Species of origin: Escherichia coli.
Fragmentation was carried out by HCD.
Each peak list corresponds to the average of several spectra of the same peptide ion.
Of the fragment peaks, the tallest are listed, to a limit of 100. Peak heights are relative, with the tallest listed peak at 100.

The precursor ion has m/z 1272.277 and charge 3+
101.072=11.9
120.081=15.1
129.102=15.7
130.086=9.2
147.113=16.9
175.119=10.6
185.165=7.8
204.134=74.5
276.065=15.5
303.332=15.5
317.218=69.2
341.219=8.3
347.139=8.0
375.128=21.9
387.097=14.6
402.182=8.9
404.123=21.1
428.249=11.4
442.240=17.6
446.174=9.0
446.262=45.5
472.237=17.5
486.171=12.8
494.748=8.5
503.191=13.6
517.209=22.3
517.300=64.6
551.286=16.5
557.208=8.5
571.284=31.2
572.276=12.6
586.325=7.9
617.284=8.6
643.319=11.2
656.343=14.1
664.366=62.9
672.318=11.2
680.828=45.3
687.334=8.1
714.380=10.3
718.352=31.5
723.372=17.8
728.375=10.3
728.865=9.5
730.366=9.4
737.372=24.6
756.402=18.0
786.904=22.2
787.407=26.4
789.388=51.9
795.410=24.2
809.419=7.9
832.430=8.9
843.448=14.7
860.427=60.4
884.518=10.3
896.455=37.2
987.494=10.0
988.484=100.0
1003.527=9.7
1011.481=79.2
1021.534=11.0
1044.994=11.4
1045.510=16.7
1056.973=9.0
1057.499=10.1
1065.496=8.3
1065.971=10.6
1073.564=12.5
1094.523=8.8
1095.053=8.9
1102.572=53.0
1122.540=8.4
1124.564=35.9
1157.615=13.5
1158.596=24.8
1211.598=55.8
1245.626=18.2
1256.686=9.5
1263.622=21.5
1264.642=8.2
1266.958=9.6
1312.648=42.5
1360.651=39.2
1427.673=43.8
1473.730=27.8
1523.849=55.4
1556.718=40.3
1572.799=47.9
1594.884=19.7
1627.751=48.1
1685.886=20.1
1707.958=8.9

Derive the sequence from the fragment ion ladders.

Precursor m/z 1272.277, charge 3+, neutral mass 3813.809 Da.

y series, read from the C-terminus, starting from water plus a proton (19.018):
y1 147.113: +128.095 = K
y2 204.134: +57.021 = G
y3 317.218: +113.084 = L/I
y4 446.262: +129.044 = E
y5 517.300: +71.038 = A
y6 664.366: +147.066 = F
y7 795.410: +131.044 = M
y8 896.455: +101.045 = T
y9 1011.481: +115.026 = D
y10 1124.564: +113.083 = L/I
y11 1211.598: +87.034 = S
y12 1312.648: +101.050 = T
y13 1427.673: +115.025 = D
y14 1556.718: +129.045 = E
y15 1627.751: +71.033 = A
Last y ion to MH+: 2187.07 = an open gap

b ladder from the N-terminus, baseline proton = 1.007:
b ion 442.240: +441.233 = an open gap
b ion 571.284: +129.044 = E
b ion 718.352: +147.068 = F
b ion 789.388: +71.036 = A
b ion 860.427: +71.039 = A
b ion 988.484: +128.057 = Q
b ion 1158.596: +170.112 = a gap that could be A + V, or G + L/I
b ion 1245.626: +87.030 = S
b ion 1360.651: +115.025 = D
b ion 1473.730: +113.079 = L/I
b ion 1572.799: +99.069 = V
b ion 1685.886: +113.087 = L/I

Given the precursor mass, the b ion at 1685.886 and the y ion at 1627.751 break bonds that are 502.19 apart: an open gap

From these steps alone: [441.233]EFAAQ[170.112]SDLVL[502.19]AEDTSLDTMFAELGK. L stands for leucine or isoleucine, which have the same mass.

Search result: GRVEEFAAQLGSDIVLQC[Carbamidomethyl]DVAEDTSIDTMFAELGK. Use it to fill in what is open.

GRVE weighs 441.234, for the gap of 441.233.
LG weighs 170.106, for the gap of 170.112.
QC[Carbamidomethyl]DV weighs 502.185, for the gap of 502.19.
The peptide's calculated mass is 3813.808 Da.

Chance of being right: 99%
Fragment assignments:
m/z 101.07: Q immonium
m/z 120.08: F immonium
m/z 129.10: y1-H2O
m/z 130.09: y1-NH3
m/z 147.11: y1
m/z 204.13: y2
m/z 276.07: int C[Carbamidomethyl]D
m/z 317.22: y3
m/z 341.22: int VLQ
m/z 375.13: int C[Carbamidomethyl]DV
m/z 402.18: int LQC[Carbamidomethyl]
m/z 404.12: int QC[Carbamidomethyl]D
m/z 428.25: y4-H2O
m/z 442.24: b4
m/z 446.17: int C[Carbamidomethyl]DVA
m/z 446.26: y4
m/z 494.75: b9++
m/z 503.19: int QC[Carbamidomethyl]DV
m/z 517.21: int LQC[Carbamidomethyl]D
m/z 517.30: y5
m/z 551.29: b10++
m/z 571.28: b5
m/z 664.37: y6
m/z 672.32: b13-NH3++
m/z 680.83: b13++
m/z 718.35: b6
m/z 728.87: b14-NH3++
m/z 737.37: b14++
m/z 786.90: b15++
m/z 787.41: b15++ iso1
m/z 789.39: b7
m/z 795.41: y7
m/z 832.43: a8
m/z 843.45: b16++
m/z 860.43: b8
m/z 896.46: y8
m/z 987.49: b18++
m/z 988.48: b9
m/z 1011.48: y9
m/z 1044.99: b19++
m/z 1045.51: b19++ iso1
m/z 1124.56: y10
m/z 1158.60: b11
m/z 1211.60: y11
m/z 1245.63: b12
m/z 1312.65: y12
m/z 1360.65: b13
m/z 1427.67: y13
m/z 1473.73: b14
m/z 1556.72: y14
m/z 1572.80: b15
m/z 1627.75: y15
m/z 1685.89: b16